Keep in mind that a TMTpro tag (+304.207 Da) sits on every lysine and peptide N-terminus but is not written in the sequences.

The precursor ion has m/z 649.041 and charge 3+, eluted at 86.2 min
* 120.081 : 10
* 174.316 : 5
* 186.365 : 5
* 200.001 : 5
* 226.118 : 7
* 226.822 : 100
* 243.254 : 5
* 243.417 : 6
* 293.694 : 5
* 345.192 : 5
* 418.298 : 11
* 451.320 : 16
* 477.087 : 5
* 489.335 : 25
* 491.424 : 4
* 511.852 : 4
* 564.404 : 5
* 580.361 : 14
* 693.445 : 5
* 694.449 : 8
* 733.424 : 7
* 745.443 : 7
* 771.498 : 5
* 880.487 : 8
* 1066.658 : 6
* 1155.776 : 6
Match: LAPM[+15.9949]FPQFLEK (prob. 0.99)
Intensity explained: 34%; Cleavages seen: 7 of 10; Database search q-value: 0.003; Source protein: uroporphyrinogen decarboxylase (hemE, Q6MHT6); Protein positions: 164-174
Ion assignments:
- 120.081: Imm-F
- 418.298: b(1)
- 451.320: y(1)
- 489.335: b(2)
- 580.361: y(2)
- 693.445: y(3)
- 733.424: b(4)
- 880.487: b(5)

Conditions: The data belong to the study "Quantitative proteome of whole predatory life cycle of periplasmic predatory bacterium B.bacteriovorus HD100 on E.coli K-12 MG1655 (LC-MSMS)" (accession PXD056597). Origin (species): Bdellovibrio bacteriovorus HD100. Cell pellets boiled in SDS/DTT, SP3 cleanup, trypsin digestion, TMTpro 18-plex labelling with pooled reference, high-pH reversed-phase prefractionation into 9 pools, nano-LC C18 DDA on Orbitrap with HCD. The sample: strain: HD100 and K-12 MG1655; material: cell pellet; genotype: wild type; medium: Ca/HEPES buffer. Digestion enzyme: trypsin. MS used: Orbitrap Fusion Lumos.